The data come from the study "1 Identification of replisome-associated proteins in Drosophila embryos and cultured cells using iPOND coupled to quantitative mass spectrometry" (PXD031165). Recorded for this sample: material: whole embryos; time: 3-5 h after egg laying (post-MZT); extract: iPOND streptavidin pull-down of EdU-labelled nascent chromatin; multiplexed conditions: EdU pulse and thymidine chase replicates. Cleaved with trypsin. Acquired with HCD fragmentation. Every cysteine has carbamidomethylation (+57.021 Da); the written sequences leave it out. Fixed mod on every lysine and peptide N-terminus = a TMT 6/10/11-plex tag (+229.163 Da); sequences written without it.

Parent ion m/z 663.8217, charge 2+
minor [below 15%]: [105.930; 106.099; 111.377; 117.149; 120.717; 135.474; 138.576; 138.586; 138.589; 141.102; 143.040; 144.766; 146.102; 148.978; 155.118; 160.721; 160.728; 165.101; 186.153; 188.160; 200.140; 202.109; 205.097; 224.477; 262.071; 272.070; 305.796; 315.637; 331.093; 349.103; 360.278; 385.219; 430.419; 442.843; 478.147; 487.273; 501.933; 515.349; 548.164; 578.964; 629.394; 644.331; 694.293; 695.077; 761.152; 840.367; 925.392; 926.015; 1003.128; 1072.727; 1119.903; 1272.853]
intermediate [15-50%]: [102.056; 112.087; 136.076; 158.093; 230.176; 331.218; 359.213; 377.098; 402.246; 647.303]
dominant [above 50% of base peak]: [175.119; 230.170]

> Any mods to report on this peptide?
No modification to report.

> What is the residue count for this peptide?
A total of 8 residues.

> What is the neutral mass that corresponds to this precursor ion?
A neutral mass of 1325.629 Da follows from (m/z − 1.00728) × 2.

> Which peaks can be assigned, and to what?
mz,ion
175.12,y1 +R
402.25,y3 +NI
840.37,y6 +CYD
359.21,b1 +E
487.27,b2 +Q
647.30,b3 +C
925.39,b5 +YD
158.09,y1-NH3
385.22,y3-NH3
331.22,a1
102.06,Imm-E
112.09,Imm-R-NH3
136.08,Imm-Y
230.17,whole tag

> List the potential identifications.
1. EQCYDNIR, 95%

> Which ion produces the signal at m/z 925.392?
Peak m/z 925.392 -> b5: the first 5 residues (EQCYD), charge 1+.

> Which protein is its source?
Coronin (coro, A0A0B4KEJ7), residues 22 to 29.

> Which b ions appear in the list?
b1, b2, b3 and b5.